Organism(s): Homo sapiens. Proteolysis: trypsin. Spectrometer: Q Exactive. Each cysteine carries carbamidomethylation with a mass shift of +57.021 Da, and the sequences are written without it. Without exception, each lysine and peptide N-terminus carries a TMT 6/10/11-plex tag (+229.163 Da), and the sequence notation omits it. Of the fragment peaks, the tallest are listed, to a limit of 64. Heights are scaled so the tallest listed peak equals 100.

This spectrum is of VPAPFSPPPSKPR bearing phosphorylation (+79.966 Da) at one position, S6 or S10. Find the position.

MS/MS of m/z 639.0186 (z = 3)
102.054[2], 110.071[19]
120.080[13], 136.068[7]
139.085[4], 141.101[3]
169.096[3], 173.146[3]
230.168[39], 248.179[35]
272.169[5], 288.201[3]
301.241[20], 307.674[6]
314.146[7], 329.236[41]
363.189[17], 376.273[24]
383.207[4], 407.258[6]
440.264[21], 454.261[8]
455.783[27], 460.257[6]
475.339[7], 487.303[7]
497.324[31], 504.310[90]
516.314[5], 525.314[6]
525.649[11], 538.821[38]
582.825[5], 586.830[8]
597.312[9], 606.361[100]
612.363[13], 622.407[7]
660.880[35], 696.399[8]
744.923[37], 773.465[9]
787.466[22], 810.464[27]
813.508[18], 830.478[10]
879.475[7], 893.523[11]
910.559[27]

y6++ at 455.783, y7++ at 504.310 and y6 at 910.559 can be explained by S6 but not by S10. Site = S6; peptide = VPAPFS(ph)PPPSKPR.

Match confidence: fairly high, 90%
Annotation: 272.17 (y2), 813.51 (y5), 407.26 (y5++), 910.56 (y6), 455.78 (y6++), 504.31 (y7++), 329.24 (b1), 497.32 (b3), 538.82 (y8-H3PO4++), 660.88 (y10-H3PO4++), 696.40 (y11-H3PO4++), 744.92 (y12-H3PO4++), 810.46 (b6-H3PO4), 301.24 (a1), 606.36 (precursor-H3PO4+++), 141.10 (PA-CO internal), 169.10 (PA internal), 120.08 (imm F), 230.17 (whole tag)